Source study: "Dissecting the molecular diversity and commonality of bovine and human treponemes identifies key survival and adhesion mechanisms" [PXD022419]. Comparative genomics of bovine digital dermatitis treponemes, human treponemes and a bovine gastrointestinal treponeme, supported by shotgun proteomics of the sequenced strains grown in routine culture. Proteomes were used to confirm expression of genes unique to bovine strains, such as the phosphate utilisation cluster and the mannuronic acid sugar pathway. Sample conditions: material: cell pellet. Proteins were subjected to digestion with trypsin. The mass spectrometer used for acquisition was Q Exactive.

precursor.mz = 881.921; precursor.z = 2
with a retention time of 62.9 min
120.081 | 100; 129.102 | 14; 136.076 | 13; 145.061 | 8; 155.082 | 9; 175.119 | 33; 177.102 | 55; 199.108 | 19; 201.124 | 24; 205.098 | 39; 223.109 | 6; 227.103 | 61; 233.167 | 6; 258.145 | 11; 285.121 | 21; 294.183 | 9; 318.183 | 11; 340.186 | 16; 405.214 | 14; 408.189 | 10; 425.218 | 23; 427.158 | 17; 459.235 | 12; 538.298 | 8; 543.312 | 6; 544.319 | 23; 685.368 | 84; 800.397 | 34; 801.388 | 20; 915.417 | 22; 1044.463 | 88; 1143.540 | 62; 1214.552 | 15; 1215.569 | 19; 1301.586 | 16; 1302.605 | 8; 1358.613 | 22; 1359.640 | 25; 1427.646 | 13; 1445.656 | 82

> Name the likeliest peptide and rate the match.
GFISGSAVEDDFISYR
Posterior probability: 99%

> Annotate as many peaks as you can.
* 175.119 = y1
* 425.218 = y3
* 538.298 = y4
* 685.368 = y5
* 800.397 = y6
* 915.417 = y7
* 1044.463 = y8
* 1143.540 = y9
* 1214.552 = y10
* 1301.586 = y11
* 1358.613 = y12
* 1445.656 = y13
* 205.098 = b2
* 318.183 = b3
* 405.214 = b4
* 408.189 = y3-NH3
* 1427.646 = y13-H2O
* 177.102 = a2
* 145.061 = int SG
* 201.124 = int IS
* 258.145 = int ISG
* 120.081 = immonium F
* 136.076 = immonium Y

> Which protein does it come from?
Dentilisin complex subunit PrcA (HMPREF9195_01548, A0AA87NR84, Treponema medium), residues 510 to 525.

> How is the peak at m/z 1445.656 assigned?
The signal at m/z 1445.656 corresponds to y13, namely the last 13 residues (SGSAVEDDFISYR), charge 1+.

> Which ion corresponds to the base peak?
m/z: 120.081 | Ion: immonium F | Description: the immonium ion of phenylalanine